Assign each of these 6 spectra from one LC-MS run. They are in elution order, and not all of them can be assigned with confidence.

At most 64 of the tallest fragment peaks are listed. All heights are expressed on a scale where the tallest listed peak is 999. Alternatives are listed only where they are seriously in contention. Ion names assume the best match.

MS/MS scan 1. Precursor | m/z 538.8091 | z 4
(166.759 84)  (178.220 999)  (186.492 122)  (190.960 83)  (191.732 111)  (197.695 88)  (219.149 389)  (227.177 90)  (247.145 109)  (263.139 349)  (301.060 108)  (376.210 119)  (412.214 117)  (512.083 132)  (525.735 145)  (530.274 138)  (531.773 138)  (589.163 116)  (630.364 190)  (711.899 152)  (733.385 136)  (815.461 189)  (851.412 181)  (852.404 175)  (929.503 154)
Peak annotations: {"a2": 219.149, "b2": 247.145, "y5": 733.385, "y7": 929.503}
Top candidate: FVQLKPGEKPVPVDQTK(gg)K
Estimated probability: 40%
Not ruled out: FVQLK(gg)PGEKPVPVDQTKK 15%
The peaks do not settle the modification site.

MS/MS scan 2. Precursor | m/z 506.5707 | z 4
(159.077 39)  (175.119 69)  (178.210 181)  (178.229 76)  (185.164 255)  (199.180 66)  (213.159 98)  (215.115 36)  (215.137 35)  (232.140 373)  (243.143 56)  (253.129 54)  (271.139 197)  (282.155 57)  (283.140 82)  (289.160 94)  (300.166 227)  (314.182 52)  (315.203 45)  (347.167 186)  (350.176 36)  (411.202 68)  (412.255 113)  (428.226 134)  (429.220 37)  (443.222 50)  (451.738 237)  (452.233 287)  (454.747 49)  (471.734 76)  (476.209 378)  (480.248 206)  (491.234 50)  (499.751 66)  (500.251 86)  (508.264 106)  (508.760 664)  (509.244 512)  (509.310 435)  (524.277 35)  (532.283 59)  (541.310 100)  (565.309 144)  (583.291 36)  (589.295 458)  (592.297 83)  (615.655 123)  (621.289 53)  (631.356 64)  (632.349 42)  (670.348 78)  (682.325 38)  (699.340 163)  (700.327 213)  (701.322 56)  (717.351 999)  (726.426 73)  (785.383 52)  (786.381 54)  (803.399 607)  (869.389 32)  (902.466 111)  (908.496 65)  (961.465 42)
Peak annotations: none made
Top candidate: unknown

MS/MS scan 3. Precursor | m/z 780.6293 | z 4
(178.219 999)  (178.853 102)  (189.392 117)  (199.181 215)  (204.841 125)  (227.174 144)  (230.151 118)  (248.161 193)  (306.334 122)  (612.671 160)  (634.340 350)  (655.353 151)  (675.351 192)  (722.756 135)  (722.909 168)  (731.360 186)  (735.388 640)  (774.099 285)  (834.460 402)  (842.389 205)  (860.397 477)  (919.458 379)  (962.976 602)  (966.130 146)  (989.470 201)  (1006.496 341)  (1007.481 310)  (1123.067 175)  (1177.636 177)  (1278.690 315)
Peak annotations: none made
Top candidate: no confident match

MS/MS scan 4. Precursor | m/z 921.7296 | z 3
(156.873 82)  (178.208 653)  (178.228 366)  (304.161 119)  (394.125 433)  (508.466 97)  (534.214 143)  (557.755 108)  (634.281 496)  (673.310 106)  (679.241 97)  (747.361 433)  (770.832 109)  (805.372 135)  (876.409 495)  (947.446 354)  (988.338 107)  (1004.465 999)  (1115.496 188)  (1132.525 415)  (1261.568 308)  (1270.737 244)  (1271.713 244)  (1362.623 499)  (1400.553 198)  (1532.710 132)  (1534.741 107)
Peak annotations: none made
Top candidate: no reliable match

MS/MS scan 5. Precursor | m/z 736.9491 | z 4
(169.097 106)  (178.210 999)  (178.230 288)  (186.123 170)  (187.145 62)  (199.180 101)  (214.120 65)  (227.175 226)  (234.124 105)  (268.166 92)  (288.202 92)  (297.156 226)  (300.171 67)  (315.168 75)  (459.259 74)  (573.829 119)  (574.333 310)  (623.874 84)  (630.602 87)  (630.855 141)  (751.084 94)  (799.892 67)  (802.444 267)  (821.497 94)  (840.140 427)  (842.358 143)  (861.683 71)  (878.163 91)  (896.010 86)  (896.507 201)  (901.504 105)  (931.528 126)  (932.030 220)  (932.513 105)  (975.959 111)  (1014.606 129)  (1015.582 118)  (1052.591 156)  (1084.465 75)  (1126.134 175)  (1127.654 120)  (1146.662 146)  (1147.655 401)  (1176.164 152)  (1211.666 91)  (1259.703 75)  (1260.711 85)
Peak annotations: none made
Top candidate: unassigned

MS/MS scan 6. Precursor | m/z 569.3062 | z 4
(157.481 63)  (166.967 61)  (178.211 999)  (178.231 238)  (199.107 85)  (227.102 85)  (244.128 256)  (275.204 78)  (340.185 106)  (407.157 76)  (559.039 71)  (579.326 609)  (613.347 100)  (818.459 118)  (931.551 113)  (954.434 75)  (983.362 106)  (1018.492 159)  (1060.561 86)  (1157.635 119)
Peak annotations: {"y2": 275.204, "int. PEL": 340.185, "y10++": 579.326, "b4": 613.347, "y7": 818.459, "y8": 931.551, "b7": 1018.492, "y10": 1157.635}
Top candidate: WK(gg)ALFEEVPELLTEAEKK
Estimated probability: 90%
Not ruled out: nothing close
Matched intensity: 39%; Bond coverage: 6 of 17; Stretches of unproven order: W1-L4, F5-E7, P9-E10, L12-E16

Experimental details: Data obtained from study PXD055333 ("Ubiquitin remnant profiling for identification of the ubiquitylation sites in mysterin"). Biological source: Homo sapiens. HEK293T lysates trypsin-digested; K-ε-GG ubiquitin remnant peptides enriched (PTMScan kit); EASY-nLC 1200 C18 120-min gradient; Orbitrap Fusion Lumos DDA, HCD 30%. Sample conditions: strain: HEK293T; material: cells; genotype: mysterin wild type overexpression; extract: K-ε-GG ubiquitin remnant peptide enrichment. Protease for the digest: trypsin. Instrument: Orbitrap Fusion Lumos (fragmentation by HCD).